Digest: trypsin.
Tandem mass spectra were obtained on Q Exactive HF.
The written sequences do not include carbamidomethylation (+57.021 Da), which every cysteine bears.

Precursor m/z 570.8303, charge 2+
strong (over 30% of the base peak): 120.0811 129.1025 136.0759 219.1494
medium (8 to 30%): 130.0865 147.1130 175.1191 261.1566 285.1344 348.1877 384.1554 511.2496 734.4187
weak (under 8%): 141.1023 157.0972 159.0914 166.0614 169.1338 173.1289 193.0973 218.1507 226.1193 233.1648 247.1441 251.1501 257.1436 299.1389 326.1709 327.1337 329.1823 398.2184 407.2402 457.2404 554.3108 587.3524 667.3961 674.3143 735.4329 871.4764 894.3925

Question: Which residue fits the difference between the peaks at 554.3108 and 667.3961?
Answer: Difference 113.0853, in line with leucine or isoleucine (L/I) (residue mass 113.0841).

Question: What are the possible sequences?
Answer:
- GVIHFLQQAK | 0.99

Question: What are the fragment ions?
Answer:
mz,ion
147.11,y1 +K
218.15,y2 +A
587.35,y5 +LQQ
734.42,y6 +F
871.48,y7 +H
157.10,b2 +GV
407.24,b4 +IH
554.31,b5 +F
667.40,b6 +L
130.09,y1-NH3
329.18,y3-NH3
457.24,y4-NH3
129.10,a2
251.15,internal IH
285.13,internal HF
398.22,internal IHF
120.08,Imm-F